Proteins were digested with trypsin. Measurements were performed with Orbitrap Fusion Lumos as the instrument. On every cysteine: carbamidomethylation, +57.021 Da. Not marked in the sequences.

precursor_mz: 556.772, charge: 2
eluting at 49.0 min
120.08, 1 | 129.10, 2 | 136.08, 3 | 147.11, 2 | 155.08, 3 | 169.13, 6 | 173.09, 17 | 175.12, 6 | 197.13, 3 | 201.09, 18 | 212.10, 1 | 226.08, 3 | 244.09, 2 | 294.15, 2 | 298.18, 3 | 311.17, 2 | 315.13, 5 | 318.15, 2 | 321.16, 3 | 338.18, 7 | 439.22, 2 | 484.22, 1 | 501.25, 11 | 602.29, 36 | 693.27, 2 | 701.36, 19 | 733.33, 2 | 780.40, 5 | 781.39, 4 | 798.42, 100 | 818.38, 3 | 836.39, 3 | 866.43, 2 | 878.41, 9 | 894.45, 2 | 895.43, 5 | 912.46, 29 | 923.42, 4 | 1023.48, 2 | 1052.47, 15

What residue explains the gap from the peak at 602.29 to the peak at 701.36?
Peak-to-peak difference 99.07; matches valine (V), residue mass 99.07.

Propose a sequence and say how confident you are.
AENPVTYYR
Match probability: 0.99
Close rivals: -

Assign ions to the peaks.
y1 175.12
y2 338.18
y3 501.25
y4 602.29
y5 701.36
y6 798.42
y7 912.46
b2 201.09
b3 315.13
y2-17 321.16
y3-17 484.22
y6-18 780.40
y6-17 781.39
y7-18 894.45
y7-17 895.43
a2 173.09
int(PV-28) 169.13
int(PV) 197.13
int(NP) 212.10
int(EN-18) 226.08
int(EN) 244.09
int(PVT) 298.18
int(NPV) 311.17
imm. Y 136.08

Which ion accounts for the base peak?
At m/z 798.42: y6, corresponding to the last 6 residues (PVTYYR), charge 1+.